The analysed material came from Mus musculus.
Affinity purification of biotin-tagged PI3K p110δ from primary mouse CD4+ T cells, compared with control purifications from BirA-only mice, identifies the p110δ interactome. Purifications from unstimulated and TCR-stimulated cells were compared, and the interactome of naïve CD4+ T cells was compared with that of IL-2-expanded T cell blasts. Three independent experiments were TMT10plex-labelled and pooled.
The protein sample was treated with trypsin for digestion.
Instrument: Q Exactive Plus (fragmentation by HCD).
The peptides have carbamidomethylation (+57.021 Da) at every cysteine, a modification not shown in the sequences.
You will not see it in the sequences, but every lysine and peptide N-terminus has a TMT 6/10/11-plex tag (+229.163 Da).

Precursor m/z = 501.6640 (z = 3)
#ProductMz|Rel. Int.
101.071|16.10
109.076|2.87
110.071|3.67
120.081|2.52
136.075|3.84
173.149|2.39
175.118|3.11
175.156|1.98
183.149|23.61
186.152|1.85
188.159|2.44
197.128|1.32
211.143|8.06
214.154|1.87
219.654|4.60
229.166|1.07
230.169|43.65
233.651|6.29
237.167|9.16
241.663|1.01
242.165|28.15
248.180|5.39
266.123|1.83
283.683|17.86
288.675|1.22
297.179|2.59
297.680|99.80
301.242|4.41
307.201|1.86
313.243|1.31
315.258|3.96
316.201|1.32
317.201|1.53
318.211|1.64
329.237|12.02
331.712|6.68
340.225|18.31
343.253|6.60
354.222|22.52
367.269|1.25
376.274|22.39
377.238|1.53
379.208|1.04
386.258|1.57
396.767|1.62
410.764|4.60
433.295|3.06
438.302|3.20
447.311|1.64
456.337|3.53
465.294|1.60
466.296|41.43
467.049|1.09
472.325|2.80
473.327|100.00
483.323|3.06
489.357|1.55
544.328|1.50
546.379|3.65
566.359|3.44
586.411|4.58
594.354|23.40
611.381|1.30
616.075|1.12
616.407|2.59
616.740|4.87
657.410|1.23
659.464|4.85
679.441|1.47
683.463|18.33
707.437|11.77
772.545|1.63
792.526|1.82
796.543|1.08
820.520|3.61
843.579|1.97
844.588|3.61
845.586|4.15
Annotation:
ion	m/z
y2	473.327
b3 2+	297.680
intact tag	230.169
b2	466.296
LP-CO internal	183.149
b3	594.354
b4 2+	354.222
y1	376.274
y4	683.463
imm(Q)	101.071
b1	329.237
b4	707.437
y2 2+	237.167
LP internal	211.143
b2 2+	233.651
b5 2+	410.764
y3	586.411
a1	301.242
imm(H)	110.071
b5	820.520
a3	566.359
a2	438.302
HQ internal	266.123
a5	792.526
a4	679.441
b3-H2O 2+	288.675
y5	796.543
HQL internal	379.208
Proposed sequence: VHQLLPLPK
Probability correct: 0.99
Also possible: none found
Intensity explained: 73%
Backbone bonds with an ion: 8 of 8
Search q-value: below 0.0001
Protein match: Mediator of RNA polymerase II transcription subunit 12 (Med12, A2AGH6)
Residues: 1636-1644
Taxon: Mus musculus
Precursor neutral mass: 1501.970 Da
Order not shown by the fragments: none